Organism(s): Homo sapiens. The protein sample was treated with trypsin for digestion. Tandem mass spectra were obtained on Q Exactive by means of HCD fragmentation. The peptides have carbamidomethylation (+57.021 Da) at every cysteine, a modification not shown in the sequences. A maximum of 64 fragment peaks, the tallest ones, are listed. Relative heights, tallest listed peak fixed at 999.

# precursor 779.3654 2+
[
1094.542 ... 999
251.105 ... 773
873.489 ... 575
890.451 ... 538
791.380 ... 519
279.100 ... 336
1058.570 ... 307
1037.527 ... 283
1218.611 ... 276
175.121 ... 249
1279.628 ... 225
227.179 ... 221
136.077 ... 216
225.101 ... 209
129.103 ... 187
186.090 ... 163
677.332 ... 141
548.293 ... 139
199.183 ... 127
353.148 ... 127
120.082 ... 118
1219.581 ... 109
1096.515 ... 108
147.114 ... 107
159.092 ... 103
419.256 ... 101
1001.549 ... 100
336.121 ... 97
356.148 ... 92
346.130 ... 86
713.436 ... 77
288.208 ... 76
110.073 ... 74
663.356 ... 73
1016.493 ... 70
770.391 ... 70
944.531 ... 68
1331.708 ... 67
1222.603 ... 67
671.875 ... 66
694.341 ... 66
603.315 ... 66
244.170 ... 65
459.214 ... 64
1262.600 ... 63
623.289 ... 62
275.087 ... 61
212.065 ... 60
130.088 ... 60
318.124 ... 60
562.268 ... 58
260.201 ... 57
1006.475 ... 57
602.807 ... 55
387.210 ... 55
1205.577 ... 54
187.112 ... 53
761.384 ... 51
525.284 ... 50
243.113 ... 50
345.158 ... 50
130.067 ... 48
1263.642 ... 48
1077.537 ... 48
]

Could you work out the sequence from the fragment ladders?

Converting the precursor at m/z 779.3654 (2+) to neutral mass gives 1556.716 Da.

y ladder, read from the C-terminal end, beginning with water plus a proton (19.018):
y1 175.121: +156.103 = R
y2 288.208: +113.087 = L/I
y4 548.293: +260.085 = a gap, perhaps E + M
y5 677.332: +129.039 = E
y6 791.380: +114.048 = N
y7 890.451: +99.071 = V
y8 1037.527: +147.076 = F
y9 1094.542: +57.015 = G
y10 1222.603: +128.061 = Q
y11 1279.628: +57.025 = G
From: last y ion; to: whole peptide (MH+); difference: 278.10 = a gap, perhaps D + Y, or F + M, or M + M(+15.99)

Beginning at a proton (1.007), read the b ions from the N-terminus:
b2 279.100: +278.093 = a gap, perhaps D + Y, or F + M, or M + M(+15.99)
b3 336.121: +57.021 = G

What the steps support is [278.093 Da]GQGFVNE[260.085 Da]LR; they leave the rest open. L is written for L/I.

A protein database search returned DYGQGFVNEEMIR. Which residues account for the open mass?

278.093 = DY (calculated 278.090)
260.085 = EM (calculated 260.083)
Whole peptide: calculated 1556.693 Da, measured 1556.716.

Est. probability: 99%
What each peak is: 120.082 -> imm F, 136.077 -> imm Y, 175.121 -> y1, 186.090 -> int GQ, 243.113 -> int GQG, 251.105 -> a2, 279.100 -> b2, 288.208 -> y2, 336.121 -> b3, 548.293 -> y4, 602.807 -> y10-H2O++, 677.332 -> y5, 791.380 -> y6, 890.451 -> y7, 1037.527 -> y8, 1094.542 -> y9, 1205.577 -> y10-NH3, 1222.603 -> y10, 1262.600 -> y11-NH3, 1279.628 -> y11